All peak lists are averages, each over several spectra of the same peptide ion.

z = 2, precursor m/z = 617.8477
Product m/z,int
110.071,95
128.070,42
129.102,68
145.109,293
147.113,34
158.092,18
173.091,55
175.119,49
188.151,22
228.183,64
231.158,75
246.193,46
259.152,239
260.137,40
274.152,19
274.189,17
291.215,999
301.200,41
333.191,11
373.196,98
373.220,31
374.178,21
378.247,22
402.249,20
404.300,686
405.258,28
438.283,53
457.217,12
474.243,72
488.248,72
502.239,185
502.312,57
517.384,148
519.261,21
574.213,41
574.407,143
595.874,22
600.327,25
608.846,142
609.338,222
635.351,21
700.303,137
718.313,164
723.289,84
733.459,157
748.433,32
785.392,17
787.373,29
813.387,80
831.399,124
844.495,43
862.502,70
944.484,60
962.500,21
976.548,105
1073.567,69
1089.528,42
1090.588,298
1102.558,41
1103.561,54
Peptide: (+144.10)-NNEDTILK(+144.10)
Match probability: 0.99
Modified residues: an iTRAQ 4-plex tag on the N-terminus and an iTRAQ 4-plex tag on K8 | Matched intensity: 69% | Backbone bonds with an ion: 6 of 7
Fragment assignments: {"y1": 291.215, "y2": 404.300, "y3": 517.384, "y5": 733.459, "y6": 862.502, "y7": 976.548, "b1": 259.152, "b2": 373.196, "b3": 502.239, "b5": 718.313, "b6": 831.399, "b7": 944.484, "y1-NH3": 274.189, "y6-H2O": 844.495, "b5-H2O": 700.303, "b6-H2O": 813.387, "a1": 231.158, "a3": 474.243, "precursor-H2O(2+)": 608.846, "precursor-NH3(2+)": 609.338, "tag ion": 145.109}

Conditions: Sample origin: Plasmodium falciparum. The experiment used HCD for fragmentation.